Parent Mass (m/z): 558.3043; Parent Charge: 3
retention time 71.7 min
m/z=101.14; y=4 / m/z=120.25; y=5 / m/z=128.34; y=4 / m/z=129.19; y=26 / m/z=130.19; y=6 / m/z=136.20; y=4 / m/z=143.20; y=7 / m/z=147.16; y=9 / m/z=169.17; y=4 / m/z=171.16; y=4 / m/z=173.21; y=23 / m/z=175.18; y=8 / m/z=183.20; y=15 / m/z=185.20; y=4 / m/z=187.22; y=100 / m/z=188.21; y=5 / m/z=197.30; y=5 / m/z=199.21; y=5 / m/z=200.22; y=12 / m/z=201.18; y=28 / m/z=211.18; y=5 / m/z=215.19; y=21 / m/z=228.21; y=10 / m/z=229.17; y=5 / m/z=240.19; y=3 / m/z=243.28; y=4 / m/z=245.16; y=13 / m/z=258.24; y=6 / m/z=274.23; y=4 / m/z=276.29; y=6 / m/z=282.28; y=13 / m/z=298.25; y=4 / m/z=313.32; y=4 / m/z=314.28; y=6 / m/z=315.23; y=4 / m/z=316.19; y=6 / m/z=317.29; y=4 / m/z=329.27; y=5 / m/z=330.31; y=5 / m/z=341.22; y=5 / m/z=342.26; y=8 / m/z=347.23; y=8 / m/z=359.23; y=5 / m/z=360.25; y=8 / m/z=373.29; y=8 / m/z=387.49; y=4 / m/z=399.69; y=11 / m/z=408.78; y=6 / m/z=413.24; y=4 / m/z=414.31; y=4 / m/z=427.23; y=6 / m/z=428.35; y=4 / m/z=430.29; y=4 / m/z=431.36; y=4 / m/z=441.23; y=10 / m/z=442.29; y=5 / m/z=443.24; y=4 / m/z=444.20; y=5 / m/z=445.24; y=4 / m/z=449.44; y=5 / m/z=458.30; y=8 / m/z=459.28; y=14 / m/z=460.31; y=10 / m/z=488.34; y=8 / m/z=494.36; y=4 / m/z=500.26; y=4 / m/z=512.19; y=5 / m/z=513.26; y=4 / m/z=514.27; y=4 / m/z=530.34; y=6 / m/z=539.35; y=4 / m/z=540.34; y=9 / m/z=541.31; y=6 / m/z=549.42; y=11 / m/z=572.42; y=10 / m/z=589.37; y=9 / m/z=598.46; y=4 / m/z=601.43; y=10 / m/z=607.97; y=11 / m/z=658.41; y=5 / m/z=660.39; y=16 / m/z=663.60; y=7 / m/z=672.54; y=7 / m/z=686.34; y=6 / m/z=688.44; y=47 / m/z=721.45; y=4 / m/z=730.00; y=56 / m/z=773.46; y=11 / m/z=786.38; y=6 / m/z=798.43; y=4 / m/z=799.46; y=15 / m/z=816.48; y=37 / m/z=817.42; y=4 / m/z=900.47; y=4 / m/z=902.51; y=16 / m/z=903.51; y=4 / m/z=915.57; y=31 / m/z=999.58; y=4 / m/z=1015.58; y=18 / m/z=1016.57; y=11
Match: TLDEAKLEIAELAEK, 99%
PTMs: none | Molecular formula: C73H125N17O27 | Calculated monoisotopic mass: 1671.8931 Da | Precursor mass error: -1.2 ppm | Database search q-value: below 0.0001 | Observed mass: 1671.891 Da | Residues the ladder does not order: T1-L2, A13-E14
Peak assignments: 147.16 = y1; 347.23 = y3; 460.31 = y4; 589.37 = y5; 660.39 = y6; 773.46 = y7; 902.51 = y8; 1015.58 = y9; 572.42 = y10++; 607.97 = y11++; 672.54 = y12++; 730.00 = y13++; 215.19 = b2; 459.28 = b4; 530.34 = b5; 658.41 = b6; 900.47 = b8; 129.19 = y1-H2O; 441.23 = b4-H2O; 187.22 = a2; 903.51 = y8 isotope; 1016.57 = y9 isotope

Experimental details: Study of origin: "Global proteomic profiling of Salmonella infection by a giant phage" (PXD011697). Sample details: organism: Salmonella enterica serovar Typhimurium; material: cells; medium: M9CA medium with glucose. The peptides result from digestion with trypsin. Measurements were performed with Orbitrap Fusion Lumos as the instrument. Fragment masses are of low resolution, good to about 0.5 m/z.